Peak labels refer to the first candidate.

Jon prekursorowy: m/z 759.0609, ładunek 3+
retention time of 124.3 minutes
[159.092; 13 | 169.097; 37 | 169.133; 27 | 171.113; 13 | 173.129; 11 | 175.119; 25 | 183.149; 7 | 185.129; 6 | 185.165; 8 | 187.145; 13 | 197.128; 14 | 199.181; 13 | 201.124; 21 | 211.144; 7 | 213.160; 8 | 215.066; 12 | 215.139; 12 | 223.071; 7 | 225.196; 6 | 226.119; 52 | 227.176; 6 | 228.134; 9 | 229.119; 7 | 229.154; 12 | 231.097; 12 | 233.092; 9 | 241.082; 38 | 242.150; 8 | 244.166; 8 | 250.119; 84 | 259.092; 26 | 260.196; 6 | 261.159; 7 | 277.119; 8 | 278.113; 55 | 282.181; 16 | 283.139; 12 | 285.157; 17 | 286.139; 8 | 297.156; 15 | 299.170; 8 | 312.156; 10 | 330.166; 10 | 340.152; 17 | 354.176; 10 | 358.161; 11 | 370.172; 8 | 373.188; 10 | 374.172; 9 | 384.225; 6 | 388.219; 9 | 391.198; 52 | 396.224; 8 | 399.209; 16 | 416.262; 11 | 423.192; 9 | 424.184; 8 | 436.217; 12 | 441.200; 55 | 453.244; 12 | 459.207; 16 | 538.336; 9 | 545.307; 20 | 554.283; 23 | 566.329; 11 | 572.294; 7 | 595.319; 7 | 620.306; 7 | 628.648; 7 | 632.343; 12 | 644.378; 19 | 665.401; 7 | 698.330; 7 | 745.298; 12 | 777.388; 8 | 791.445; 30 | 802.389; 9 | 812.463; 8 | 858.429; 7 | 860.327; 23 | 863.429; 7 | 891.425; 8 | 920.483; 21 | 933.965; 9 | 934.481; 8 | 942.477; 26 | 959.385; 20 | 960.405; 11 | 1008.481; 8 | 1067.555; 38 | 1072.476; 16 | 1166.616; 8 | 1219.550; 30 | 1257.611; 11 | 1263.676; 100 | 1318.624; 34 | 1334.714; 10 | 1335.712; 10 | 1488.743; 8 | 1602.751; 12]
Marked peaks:
y1	175.119
y3	416.262
y4	545.307
y5	644.378
y6	791.445
y6^2+	396.224
y7	920.483
y8	1067.555
y9	1166.616
y10	1263.676
y10^2+	632.343
y11	1334.714
b2	259.092
b3	358.161
b4	459.207
b5	572.294
b2-H2O	241.082
b3-H2O	340.152
b4-H2O	441.200
b5-H2O	554.283
b7-H2O	698.330
a2	231.097
a3	330.166
GPQ internal	283.139
PQA internal	297.156
GPQA internal	354.176
SGPQ internal	370.172
PVFEF internal	620.306
y11 iso1	1335.712
Match: (+42.01)-DTVTISGPQAPVFEFVEQLR
Assignment confidence: strong, 90%
Modifications: acetylation on the N-terminus
Chemical formula: C103H159N25O33
Calculated mass: 2274.1532 Da
Matched intensity: 36%
Bond coverage: 14 of 19
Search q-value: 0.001
Source protein: Fatty acid synthase (FASN, P49327)
Location: 647-666
Order not fixed by the main ion series: D1-T2, S6-Q9, Q18-L19

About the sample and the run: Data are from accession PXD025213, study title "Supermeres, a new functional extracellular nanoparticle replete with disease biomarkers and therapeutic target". This sample is of Homo sapiens origin. Peptides were produced with trypsin as the protease. Tandem mass spectra were obtained on Q Exactive Plus by means of HCD fragmentation.